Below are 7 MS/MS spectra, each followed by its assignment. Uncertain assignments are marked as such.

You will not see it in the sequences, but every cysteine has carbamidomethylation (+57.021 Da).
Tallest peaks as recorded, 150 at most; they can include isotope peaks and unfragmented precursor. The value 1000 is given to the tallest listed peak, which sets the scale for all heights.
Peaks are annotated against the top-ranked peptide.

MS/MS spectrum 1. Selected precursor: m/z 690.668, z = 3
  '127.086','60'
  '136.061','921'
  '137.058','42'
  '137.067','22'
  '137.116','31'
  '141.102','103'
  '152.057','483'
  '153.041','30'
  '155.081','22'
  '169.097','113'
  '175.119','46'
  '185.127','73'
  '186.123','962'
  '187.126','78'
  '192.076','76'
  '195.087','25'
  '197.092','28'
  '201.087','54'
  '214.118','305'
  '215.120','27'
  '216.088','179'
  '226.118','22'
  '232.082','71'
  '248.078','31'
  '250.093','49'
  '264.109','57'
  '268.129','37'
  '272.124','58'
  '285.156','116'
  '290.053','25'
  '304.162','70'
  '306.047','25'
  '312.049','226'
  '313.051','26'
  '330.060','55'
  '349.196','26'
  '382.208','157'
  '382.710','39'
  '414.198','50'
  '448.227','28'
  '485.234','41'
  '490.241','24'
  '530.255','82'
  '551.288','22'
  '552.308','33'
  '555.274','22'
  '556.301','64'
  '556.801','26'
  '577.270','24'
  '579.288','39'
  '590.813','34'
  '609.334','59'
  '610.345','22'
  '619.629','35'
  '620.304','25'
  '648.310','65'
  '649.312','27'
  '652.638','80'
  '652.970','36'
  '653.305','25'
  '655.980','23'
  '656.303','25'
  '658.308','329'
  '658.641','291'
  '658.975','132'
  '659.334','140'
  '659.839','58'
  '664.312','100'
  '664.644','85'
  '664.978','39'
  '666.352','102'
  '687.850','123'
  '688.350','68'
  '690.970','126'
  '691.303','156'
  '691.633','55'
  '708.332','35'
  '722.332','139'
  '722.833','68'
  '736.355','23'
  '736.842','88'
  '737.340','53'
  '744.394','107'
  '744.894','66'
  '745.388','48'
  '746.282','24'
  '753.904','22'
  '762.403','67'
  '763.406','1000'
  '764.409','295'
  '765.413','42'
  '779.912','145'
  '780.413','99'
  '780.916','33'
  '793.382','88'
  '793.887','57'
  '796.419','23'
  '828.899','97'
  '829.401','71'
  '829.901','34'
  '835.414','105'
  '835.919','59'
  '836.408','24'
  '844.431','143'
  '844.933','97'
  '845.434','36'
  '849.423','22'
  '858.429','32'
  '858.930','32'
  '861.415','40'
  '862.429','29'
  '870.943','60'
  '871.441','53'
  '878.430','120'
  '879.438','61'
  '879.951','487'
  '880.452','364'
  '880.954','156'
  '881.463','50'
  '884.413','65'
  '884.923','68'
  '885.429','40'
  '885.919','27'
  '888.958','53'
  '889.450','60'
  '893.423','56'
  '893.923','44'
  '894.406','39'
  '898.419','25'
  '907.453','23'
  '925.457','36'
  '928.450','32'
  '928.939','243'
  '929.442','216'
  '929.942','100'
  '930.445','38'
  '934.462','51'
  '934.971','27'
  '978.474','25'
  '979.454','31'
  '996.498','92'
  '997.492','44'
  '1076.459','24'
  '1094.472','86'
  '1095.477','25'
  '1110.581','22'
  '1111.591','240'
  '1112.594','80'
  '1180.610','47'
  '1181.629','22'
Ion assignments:
m/z 185.127: y1 +R(+10.01)
m/z 552.308: y6
m/z 609.334: y7 +G
m/z 666.352: y8 +G
m/z 763.406: y9 +P
m/z 382.208: y9++
m/z 878.430: y10 +D
m/z 1111.591: y12 +PK(+8.01)
m/z 556.301: y12++
m/z 708.332: y14++ +HS(+79.97)
m/z 736.842: y15++ +G
m/z 793.382: y16++ +L
m/z 828.899: y17++ +A
m/z 893.423: y18++ +E
m/z 928.939: y19++ +A
m/z 619.629: y19+++
m/z 978.474: y20++ +V
m/z 214.118: b2 +NV
m/z 285.156: b3 +A
m/z 414.198: b4 +E
m/z 485.234: b5 +A
m/z 1180.610: y13-H3PO4
m/z 590.813: y13-H3PO4++
m/z 659.334: y14-H3PO4++
m/z 687.850: y15-H3PO4++
m/z 744.394: y16-H3PO4++
m/z 779.912: y17-H3PO4++
m/z 844.431: y18-H3PO4++
m/z 884.413: y18-H2O++
m/z 879.951: y19-H3PO4++
m/z 197.092: b2-NH3
m/z 268.129: b3-NH3
m/z 861.415: b9-H3PO4
m/z 722.332: b14-H2O++
m/z 186.123: a2
m/z 127.086: internal PG-CO
m/z 155.081: internal PG
m/z 195.087: internal GH
m/z 201.087: internal AE
m/z 272.124: internal AEA
m/z 349.196: internal PK(+8.01)D
m/z 187.126: a2 isotope
m/z 215.120: b2 isotope
m/z 382.710: y9++ isotope
m/z 556.801: y12++ isotope
m/z 610.345: y7 isotope
m/z 659.839: y14-H3PO4++ isotope
m/z 688.350: y15-H3PO4++ isotope
m/z 722.833: b14-H2O++ isotope
m/z 737.340: y15++ isotope
m/z 744.894: y16-H3PO4++ isotope
m/z 745.388: y16-H3PO4++ 2nd isotope
m/z 764.409: y9 isotope
m/z 765.413: y9 2nd isotope
m/z 780.413: y17-H3PO4++ isotope
m/z 780.916: y17-H3PO4++ 2nd isotope
m/z 793.887: y16++ isotope
m/z 829.401: y17++ isotope
m/z 829.901: y17++ 2nd isotope
m/z 844.933: y18-H3PO4++ isotope
m/z 845.434: y18-H3PO4++ 2nd isotope
m/z 862.429: b9-H3PO4 isotope
m/z 879.438: y10 isotope
m/z 880.452: y19-H3PO4++ isotope
m/z 880.954: y19-H3PO4++ 2nd isotope
m/z 881.463: y19-H3PO4++ 3rd isotope
m/z 884.923: y18-H2O++ isotope
m/z 885.429: y18-H2O++ 2nd isotope
m/z 885.919: y18-H2O++ 3rd isotope
m/z 893.923: y18++ isotope
m/z 929.442: y19++ isotope
m/z 929.942: y19++ 2nd isotope
m/z 930.445: y19++ 3rd isotope
m/z 1112.594: y12 isotope
m/z 1181.629: y13-H3PO4 isotope
Candidates:
1. NVAEALGHS(+79.97)PK(+8.01)DPGGGGGPVR(+10.01)	99%

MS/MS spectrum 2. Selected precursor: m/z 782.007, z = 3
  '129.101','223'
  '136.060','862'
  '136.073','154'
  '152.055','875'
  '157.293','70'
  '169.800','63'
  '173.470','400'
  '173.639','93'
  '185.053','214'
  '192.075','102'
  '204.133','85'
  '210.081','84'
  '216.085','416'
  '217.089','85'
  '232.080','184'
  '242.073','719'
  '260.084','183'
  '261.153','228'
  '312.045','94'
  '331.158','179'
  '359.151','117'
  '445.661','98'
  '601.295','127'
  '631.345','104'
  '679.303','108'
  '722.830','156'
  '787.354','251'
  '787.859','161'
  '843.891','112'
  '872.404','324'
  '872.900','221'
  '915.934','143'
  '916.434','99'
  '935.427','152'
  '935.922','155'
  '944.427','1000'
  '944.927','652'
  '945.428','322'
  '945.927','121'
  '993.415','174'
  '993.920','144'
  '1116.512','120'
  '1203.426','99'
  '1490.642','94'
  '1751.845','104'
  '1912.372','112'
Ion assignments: none
Candidates: no peptide assigned

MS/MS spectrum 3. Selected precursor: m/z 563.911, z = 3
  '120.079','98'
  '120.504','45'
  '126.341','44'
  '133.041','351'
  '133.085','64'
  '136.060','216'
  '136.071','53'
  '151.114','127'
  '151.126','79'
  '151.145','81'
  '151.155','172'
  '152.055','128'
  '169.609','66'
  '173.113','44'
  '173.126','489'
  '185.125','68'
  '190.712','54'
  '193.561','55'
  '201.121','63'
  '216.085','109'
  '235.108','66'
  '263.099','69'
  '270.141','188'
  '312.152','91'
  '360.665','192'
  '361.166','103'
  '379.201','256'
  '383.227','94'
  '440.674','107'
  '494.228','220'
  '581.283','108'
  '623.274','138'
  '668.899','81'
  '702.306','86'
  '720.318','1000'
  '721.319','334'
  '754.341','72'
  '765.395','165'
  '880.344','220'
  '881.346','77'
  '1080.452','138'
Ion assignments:
m/z 185.125: y1 +R(+10.01)
m/z 379.201: y3 +GH
m/z 494.228: y4 +D
m/z 623.274: y5 +E
m/z 720.318: y6 +P
m/z 360.665: y6++
m/z 880.344: y7 +C
m/z 440.674: y7++
m/z 1080.452: y9 +SL
m/z 201.121: b2 +SL
m/z 702.306: y6-H2O
m/z 270.141: b3-H3PO4
m/z 383.227: b4-H3PO4
m/z 173.126: a2
m/z 133.041: Imm-C(cam)
m/z 361.166: y6++ isotope
m/z 721.319: y6 isotope
m/z 881.346: y7 isotope
Candidates:
1. SLS(+79.97)IESLCPEDGHR(+10.01)	85%
2. S(+79.97)LSIESLCPEDGHR(+10.01)	10%
Positional isomers that this scan does not fully resolve.

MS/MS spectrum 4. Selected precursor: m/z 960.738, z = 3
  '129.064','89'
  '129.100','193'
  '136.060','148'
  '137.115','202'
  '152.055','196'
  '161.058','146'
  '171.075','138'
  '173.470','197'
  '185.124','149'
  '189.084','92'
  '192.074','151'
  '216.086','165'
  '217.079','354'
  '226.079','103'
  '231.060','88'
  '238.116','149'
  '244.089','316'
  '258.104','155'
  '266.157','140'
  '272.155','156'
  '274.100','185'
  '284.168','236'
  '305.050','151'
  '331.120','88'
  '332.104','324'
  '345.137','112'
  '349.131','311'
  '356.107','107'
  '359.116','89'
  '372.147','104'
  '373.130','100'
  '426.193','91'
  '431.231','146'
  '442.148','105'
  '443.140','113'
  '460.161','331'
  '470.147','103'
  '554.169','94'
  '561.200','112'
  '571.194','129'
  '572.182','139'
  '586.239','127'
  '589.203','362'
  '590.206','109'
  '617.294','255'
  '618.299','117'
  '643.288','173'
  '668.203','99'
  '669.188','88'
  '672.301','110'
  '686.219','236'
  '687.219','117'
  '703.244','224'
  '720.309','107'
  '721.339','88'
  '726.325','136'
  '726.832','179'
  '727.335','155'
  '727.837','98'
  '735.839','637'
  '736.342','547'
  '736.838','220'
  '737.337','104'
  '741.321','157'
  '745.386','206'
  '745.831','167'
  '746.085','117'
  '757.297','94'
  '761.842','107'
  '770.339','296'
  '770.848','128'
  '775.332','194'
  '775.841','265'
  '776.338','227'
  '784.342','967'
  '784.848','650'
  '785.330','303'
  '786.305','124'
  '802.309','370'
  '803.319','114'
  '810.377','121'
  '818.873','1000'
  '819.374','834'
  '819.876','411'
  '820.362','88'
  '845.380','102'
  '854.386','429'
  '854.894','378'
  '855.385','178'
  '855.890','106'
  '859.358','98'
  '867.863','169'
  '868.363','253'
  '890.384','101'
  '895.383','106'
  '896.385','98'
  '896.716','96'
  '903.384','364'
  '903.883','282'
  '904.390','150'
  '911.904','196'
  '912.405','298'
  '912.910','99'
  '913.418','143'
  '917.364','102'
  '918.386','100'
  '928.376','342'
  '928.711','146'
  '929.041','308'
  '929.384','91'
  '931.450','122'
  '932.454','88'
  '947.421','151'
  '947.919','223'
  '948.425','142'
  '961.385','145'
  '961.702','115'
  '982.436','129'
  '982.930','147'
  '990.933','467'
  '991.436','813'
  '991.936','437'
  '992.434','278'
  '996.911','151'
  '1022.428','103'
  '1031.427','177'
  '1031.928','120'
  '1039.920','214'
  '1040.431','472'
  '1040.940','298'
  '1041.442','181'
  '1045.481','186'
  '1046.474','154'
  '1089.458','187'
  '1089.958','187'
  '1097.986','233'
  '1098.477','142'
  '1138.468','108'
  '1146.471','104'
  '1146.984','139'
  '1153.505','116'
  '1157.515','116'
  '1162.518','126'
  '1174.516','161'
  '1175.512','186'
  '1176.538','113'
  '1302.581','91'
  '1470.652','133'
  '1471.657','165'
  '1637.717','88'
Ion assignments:
m/z 284.168: y2 +HK
m/z 431.231: y3 +F
m/z 617.294: y5 +GE
m/z 745.386: y6 +K
m/z 931.450: y8 +GE
m/z 1045.481: y9 +N
m/z 1174.516: y10 +E
m/z 1302.581: y11 +Q
m/z 1470.652: y13 +PA
m/z 735.839: y13++
m/z 867.863: y15++ +PS(+79.97)
m/z 903.384: y16++ +A
m/z 1039.920: y19++ +SAD
m/z 1089.458: y20++ +V
m/z 217.079: b2 +TD
m/z 332.104: b3 +D
m/z 460.161: b4 +Q
m/z 589.203: b5 +E
m/z 703.244: b6 +N
m/z 802.309: b7 +V
m/z 129.100: y1-H2O
m/z 266.157: y2-H2O
m/z 1157.515: y10-NH3
m/z 643.288: y11-NH3++
m/z 726.832: y13-H2O++
m/z 770.339: y14-H3PO4++
m/z 818.873: y15-H3PO4++
m/z 859.358: y15-NH3++
m/z 854.386: y16-H3PO4++
m/z 911.904: y17-H3PO4++
m/z 947.421: y18-H3PO4++
m/z 990.933: y19-H3PO4++
m/z 1031.427: y19-NH3++
m/z 442.148: b4-H2O
m/z 443.140: b4-NH3
m/z 571.194: b5-H2O
m/z 572.182: b5-NH3
m/z 686.219: b6-NH3
m/z 189.084: a2
m/z 561.200: a5
m/z 231.060: internal DD
m/z 244.089: internal DQ
m/z 258.104: internal QE
m/z 274.100: internal SAD
m/z 345.137: internal SADA
m/z 359.116: internal DDQ
m/z 372.147: internal QEN
m/z 373.130: internal DQE
m/z 426.193: internal PAQE
m/z 590.206: b5 isotope
m/z 618.299: y5 isotope
m/z 687.219: b6-NH3 isotope
m/z 727.335: y13-H2O++ isotope
m/z 727.837: y13-H2O++ 2nd isotope
m/z 736.342: y13++ isotope
m/z 736.838: y13++ 2nd isotope
m/z 737.337: y13++ 3rd isotope
m/z 770.848: y14-H3PO4++ isotope
m/z 803.319: b7 isotope
m/z 819.374: y15-H3PO4++ isotope
m/z 819.876: y15-H3PO4++ 2nd isotope
m/z 854.894: y16-H3PO4++ isotope
m/z 855.385: y16-H3PO4++ 2nd isotope
m/z 855.890: y16-H3PO4++ 3rd isotope
m/z 868.363: y15++ isotope
m/z 903.883: y16++ isotope
m/z 904.390: y16++ 2nd isotope
m/z 912.405: y17-H3PO4++ isotope
m/z 912.910: y17-H3PO4++ 2nd isotope
m/z 913.418: y17-H3PO4++ 3rd isotope
m/z 932.454: y8 isotope
m/z 947.919: y18-H3PO4++ isotope
m/z 948.425: y18-H3PO4++ 2nd isotope
m/z 991.436: y19-H3PO4++ isotope
m/z 991.936: y19-H3PO4++ 2nd isotope
m/z 992.434: y19-H3PO4++ 3rd isotope
m/z 1031.928: y19-NH3++ isotope
m/z 1040.431: y19++ isotope
m/z 1040.940: y19++ 2nd isotope
m/z 1041.442: y19++ 3rd isotope
m/z 1046.474: y9 isotope
m/z 1089.958: y20++ isotope
m/z 1175.512: y10 isotope
m/z 1471.657: y13 isotope
Candidates:
1. TDDQENVSADAPS(+79.97)PAQENGEKGEFHK	99%

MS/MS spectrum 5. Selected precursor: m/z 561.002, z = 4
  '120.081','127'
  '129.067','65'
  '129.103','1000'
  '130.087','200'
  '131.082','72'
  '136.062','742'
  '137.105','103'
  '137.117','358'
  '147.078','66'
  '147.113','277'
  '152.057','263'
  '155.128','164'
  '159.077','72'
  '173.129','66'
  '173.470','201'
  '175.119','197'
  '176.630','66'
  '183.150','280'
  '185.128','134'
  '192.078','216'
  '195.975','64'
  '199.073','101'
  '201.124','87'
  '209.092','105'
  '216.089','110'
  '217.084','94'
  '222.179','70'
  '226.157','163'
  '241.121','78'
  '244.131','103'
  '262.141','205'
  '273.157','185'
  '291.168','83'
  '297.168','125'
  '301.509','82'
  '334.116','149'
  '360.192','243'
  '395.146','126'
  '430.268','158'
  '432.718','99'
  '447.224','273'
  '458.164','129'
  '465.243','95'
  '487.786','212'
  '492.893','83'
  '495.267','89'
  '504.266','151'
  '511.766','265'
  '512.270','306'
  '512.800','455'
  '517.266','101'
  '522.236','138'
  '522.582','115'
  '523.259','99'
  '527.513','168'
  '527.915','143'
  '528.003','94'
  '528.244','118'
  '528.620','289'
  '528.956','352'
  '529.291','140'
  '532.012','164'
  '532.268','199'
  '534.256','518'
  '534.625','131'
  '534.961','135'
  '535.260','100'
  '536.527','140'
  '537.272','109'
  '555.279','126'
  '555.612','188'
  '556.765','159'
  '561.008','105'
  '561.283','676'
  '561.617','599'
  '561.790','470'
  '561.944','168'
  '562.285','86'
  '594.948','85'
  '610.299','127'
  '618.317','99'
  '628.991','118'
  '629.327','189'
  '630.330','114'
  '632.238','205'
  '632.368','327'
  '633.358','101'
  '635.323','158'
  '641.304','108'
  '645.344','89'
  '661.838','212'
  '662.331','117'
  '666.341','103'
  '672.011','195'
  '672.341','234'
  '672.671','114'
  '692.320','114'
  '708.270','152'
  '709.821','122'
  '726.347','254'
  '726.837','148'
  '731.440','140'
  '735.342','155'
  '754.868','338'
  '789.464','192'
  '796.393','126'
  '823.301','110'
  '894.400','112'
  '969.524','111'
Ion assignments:
m/z 147.113: y1 +K
m/z 291.168: y3 +GS
m/z 458.164: y4 +S(+79.97)
m/z 632.238: y6 +SS
m/z 226.157: b2 +KP
m/z 969.524: b9
m/z 661.838: b12++ +HSE
m/z 726.347: b13++ +E
m/z 754.868: b14++ +G
m/z 537.272: b15+++ +T
m/z 129.103: y1-H2O
m/z 130.087: y1-NH3
m/z 273.157: y3-H2O
m/z 360.192: y4-H3PO4
m/z 447.224: y5-H3PO4
m/z 534.256: y6-H3PO4
m/z 635.323: y7-H3PO4
m/z 692.320: y8-H3PO4
m/z 796.393: b15-H2O++
m/z 536.527: prec-H3PO4++++
m/z 556.765: prec-NH3++++
m/z 561.008: prec++++
m/z 120.081: Imm-F
m/z 535.260: y6-H3PO4 isotope
m/z 662.331: b12++ isotope
m/z 726.837: b13++ isotope
Candidates:
1. KPLTTSGFHHSEEGTSSS(+79.97)GSK	45%
2. KPLTTSGFHHSEEGTSSSGS(+79.97)K	45%
Positional isomers that this scan does not fully resolve.

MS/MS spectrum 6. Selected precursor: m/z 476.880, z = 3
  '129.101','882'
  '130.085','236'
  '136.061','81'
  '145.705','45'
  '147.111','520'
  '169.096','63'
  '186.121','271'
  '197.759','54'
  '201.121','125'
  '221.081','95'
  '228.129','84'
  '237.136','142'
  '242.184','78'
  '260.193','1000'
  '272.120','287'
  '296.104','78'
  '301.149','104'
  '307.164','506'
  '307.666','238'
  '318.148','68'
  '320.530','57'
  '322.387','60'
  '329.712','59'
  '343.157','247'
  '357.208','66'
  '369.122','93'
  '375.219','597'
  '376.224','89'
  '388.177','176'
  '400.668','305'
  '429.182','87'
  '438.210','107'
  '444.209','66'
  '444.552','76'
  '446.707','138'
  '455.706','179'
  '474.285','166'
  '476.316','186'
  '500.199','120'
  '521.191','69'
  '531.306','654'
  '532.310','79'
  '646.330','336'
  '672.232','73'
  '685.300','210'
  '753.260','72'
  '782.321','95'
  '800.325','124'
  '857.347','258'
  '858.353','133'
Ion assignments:
m/z 147.111: y1 +K
m/z 260.193: y2 +L
m/z 375.219: y3 +D
m/z 474.285: y4 +V
m/z 531.306: y5 +G
m/z 646.330: y6 +D
m/z 186.121: b2 +GK
m/z 301.149: b3 +D
m/z 388.177: b4 +S
m/z 129.101: y1-H2O
m/z 130.085: y1-NH3
m/z 242.184: y2-H2O
m/z 357.208: y3-H2O
m/z 169.096: b2-NH3
m/z 685.300: b7-H3PO4
m/z 343.157: b7-H3PO4++
m/z 800.325: b8-H3PO4
m/z 400.668: b8-H3PO4++
m/z 857.347: b9-H3PO4
m/z 429.182: b9-H3PO4++
m/z 201.121: internal SL
m/z 272.120: internal DGV
m/z 376.224: y3 isotope
m/z 532.310: y5 isotope
m/z 858.353: b9-H3PO4 isotope
Candidates:
1. GKDSLS(+79.97)DDGVDLK	90%
2. GKDS(+79.97)LSDDGVDLK	5%
Positional isomers that this scan does not fully resolve.

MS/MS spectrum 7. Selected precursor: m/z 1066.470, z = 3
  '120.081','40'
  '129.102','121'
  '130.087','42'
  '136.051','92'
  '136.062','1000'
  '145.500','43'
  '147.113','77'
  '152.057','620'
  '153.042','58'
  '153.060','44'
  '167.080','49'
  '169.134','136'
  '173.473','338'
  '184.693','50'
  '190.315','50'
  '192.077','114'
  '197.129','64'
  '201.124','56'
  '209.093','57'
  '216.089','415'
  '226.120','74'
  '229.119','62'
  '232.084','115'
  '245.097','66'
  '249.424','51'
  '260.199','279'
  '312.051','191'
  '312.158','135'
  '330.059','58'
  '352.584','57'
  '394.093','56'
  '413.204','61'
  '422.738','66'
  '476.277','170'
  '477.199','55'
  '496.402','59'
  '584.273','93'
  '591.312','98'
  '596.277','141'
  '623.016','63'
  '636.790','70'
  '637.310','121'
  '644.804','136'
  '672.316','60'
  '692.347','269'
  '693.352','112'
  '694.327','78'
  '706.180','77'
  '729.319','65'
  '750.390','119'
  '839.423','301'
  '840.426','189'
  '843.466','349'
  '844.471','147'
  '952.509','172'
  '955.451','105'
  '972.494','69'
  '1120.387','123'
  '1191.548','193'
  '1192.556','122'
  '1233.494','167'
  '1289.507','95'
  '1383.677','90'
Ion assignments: none
Candidates: none found

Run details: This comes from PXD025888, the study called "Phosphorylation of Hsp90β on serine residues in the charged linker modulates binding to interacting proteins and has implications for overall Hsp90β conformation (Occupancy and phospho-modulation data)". In terms of species, the sample is from Homo sapiens. Data acquired on Orbitrap Fusion.